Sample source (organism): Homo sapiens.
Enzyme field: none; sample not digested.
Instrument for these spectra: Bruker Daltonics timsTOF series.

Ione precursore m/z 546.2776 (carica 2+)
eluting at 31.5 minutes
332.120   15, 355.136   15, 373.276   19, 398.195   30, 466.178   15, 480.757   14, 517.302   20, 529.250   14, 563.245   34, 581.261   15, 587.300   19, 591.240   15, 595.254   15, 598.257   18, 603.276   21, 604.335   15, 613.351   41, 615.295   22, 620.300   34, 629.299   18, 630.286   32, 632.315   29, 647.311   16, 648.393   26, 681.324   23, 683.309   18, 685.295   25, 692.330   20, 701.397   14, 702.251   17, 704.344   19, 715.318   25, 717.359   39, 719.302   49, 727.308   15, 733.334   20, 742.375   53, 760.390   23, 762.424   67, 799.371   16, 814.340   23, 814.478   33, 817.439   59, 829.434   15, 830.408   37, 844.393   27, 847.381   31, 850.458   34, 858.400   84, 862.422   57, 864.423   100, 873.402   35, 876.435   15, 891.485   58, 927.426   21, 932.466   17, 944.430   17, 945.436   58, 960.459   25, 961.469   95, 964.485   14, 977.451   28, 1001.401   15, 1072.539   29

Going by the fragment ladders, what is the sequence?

The precursor ion (m/z 546.2776, charge 2+) has a neutral mass of 1090.541 Da.

y series, read from the C-terminus, starting from water plus a proton (19.018):
y ion 373.276: +354.258 = a gap that this step does not resolve
y ion 648.393: +275.117 = a gap consistent with F + Q, or K + M(+15.99)
y ion 762.424: +114.031 = N
y ion 891.485: +129.061 = E
Beyond the last y ion, up to the whole peptide (MH+): 200.06 = a gap consistent with A + E, or C + P

b ladder (N-terminus first), start = proton (1.007):
b ion 591.240: +590.233 = a gap that this step does not resolve
b ion 719.302: +128.062 = Q
b ion 847.381: +128.079 = K
b ion 960.459: +113.078 = L/I
Subtract the last b ion from the whole peptide (MH+, less water): 113.08 = L/I

Between the cleavages of b 591.240 and y 648.393, by the precursor mass: 147.08 = F

Result: (200.06 Da)ENFQKLL, incomplete where a mass is shown. Each L may be isoleucine.

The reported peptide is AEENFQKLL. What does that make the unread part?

200.06 = AE (calculated 200.080)
Its calculated mass is 1090.566 Da, and the precursor gives 1090.541.

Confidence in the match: fairly confident
Peaks accounted for: y3 (373.276) | y5 (648.393) | y6 (762.424) | y7 (891.485) | b5 (591.240) | b6 (719.302) | b7 (847.381) | b8 (960.459) | b8++ (480.757) | b6-NH3 (702.251) | a5 (563.245) | a8 (932.466)